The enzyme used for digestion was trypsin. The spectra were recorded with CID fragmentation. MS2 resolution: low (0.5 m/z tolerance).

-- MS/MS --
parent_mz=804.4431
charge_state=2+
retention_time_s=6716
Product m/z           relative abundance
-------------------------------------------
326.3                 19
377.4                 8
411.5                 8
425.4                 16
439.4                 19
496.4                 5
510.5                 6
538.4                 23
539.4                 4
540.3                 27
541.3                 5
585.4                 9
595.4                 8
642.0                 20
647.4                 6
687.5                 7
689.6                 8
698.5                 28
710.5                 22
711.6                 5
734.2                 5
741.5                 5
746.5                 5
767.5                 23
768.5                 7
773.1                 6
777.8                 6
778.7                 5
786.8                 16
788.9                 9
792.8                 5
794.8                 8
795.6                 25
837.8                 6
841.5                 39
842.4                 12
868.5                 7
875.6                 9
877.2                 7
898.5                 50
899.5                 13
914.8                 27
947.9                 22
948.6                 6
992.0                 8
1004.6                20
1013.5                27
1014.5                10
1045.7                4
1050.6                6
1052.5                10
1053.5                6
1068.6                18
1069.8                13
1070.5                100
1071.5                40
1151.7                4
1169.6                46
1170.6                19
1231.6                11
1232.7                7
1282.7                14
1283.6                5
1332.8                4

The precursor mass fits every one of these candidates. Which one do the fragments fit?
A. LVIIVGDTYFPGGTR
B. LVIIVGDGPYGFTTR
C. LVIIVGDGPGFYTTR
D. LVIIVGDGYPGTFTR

C fits best. Compare the matched b and y ions: 14 for A, 18 for B, 21 for C and 16 for D.

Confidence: 99%
Peaks accounted for: 326.3 [b3], 377.4 [y3], 411.5 [a4], 439.4 [b4], 510.5 [a5], 538.4 [b5], 539.4 [b5 iso1], 540.3 [y4], 541.3 [y4 iso1], 585.4 [y11 2+], 595.4 [b6], 642.0 [y12 2+], 687.5 [y5], 698.5 [y13 2+], 710.5 [b7], 711.6 [b7 iso1], 767.5 [b8], 768.5 [b8 iso1], 795.6 [prec-H2O 2+], 841.5 [y7], 842.4 [y7 iso1], 898.5 [y8], 899.5 [y8 iso1], 1013.5 [y9], 1014.5 [y9 iso1], 1050.6 [b11-H2O], 1052.5 [y10-H2O], 1068.6 [b11], 1069.8 [b11 iso1], 1070.5 [y10], 1071.5 [y10 iso1], 1151.7 [y11-H2O], 1169.6 [y11], 1170.6 [y11 iso1], 1231.6 [b12], 1232.7 [b12 iso1], 1282.7 [y12], 1283.6 [y12 iso1], 1332.8 [b13]